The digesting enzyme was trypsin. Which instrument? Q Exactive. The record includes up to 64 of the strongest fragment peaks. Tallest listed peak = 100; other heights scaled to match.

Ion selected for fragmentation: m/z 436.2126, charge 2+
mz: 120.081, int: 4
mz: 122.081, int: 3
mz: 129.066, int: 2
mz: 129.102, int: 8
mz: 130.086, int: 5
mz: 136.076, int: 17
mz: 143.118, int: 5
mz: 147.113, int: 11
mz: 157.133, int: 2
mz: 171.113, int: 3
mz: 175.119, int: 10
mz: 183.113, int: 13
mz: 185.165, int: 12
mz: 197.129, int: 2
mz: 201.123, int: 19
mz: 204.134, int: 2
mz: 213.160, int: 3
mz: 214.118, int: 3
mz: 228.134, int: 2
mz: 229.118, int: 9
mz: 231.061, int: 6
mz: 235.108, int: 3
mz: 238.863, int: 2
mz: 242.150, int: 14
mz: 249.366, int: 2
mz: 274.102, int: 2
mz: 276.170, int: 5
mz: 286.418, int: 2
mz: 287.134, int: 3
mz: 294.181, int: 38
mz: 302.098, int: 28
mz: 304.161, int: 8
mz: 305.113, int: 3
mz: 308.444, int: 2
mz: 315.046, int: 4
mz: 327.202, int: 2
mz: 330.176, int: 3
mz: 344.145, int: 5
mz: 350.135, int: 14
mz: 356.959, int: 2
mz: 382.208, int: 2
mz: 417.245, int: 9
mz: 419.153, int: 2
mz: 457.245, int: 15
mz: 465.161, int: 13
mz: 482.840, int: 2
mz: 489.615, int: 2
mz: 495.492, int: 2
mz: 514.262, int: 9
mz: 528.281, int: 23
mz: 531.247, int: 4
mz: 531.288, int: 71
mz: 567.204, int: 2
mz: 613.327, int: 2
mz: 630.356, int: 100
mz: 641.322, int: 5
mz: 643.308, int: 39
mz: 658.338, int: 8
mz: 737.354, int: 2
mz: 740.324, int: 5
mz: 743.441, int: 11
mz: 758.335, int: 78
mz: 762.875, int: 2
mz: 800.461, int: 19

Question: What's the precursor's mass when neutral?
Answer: That works out to 870.411 Da: (m/z − 1.00728) × 2.

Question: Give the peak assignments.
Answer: 147.113 y1, 294.181 y2, 457.245 y3, 528.281 y4, 643.308 y5, 758.335 y6, 229.118 b2, 344.145 b3, 129.102 y1-H2O, 130.086 y1-NH3, 276.170 y2-H2O, 740.324 y6-H2O, 201.123 a2, 302.098 int DDA, 350.135 int DAY, 465.161 int DDAY, 120.081 immonium F, 136.076 immonium Y

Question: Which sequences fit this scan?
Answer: LDDAYFK (near certain)
Probably co-isolated: AGIVNLER, 2+, precursor 436.25. Ions: 129.066 b2, 175.119 y1, 242.150 b3, 304.161 y2, 417.245 y3, 531.288 y4, 630.356 y5, 743.441 y6, 800.461 y7